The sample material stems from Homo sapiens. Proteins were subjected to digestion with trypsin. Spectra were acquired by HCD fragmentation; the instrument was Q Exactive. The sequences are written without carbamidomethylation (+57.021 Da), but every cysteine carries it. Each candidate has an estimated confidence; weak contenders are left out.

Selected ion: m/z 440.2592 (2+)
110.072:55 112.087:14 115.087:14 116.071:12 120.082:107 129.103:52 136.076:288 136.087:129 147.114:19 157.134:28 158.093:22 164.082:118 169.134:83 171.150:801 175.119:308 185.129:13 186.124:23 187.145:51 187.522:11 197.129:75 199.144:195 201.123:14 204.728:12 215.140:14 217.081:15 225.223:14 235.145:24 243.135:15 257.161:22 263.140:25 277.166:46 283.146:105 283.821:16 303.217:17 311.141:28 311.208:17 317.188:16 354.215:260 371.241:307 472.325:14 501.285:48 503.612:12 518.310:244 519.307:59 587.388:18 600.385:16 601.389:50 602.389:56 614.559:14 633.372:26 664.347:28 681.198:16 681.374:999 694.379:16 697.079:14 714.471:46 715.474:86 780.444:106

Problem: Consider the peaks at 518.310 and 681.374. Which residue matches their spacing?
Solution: The spacing of 163.064 matches tyrosine (Y), whose residue mass is 163.063.

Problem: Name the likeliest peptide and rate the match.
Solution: VVYFPVR
Assignment confidence: 99%
Other possibilities: none in contention

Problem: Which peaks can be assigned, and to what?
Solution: 112.087 is imm R-NH3, 120.082 is imm F, 136.076 is imm Y, 158.093 is y1-NH3, 169.134 is internal PV-CO, 171.150 is a2, 175.119 is y1, 197.129 is internal PV, 199.144 is b2, 235.145 is internal VY-CO, 257.161 is y2-NH3, 263.140 is internal VY, 283.146 is internal YF-CO, 311.141 is internal YF, 354.215 is y3-NH3, 371.241 is y3, 501.285 is y4-NH3, 518.310 is y4, 664.347 is y5-NH3, 681.374 is y5, 780.444 is y6

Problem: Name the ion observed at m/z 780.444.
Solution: The signal at m/z 780.444 is annotated y6: the last 6 residues (VYFPVR), charge 1+.

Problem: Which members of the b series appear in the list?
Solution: b2.

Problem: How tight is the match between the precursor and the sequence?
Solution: From the calculated m/z, 440.2580, an error of +2.8 ppm follows.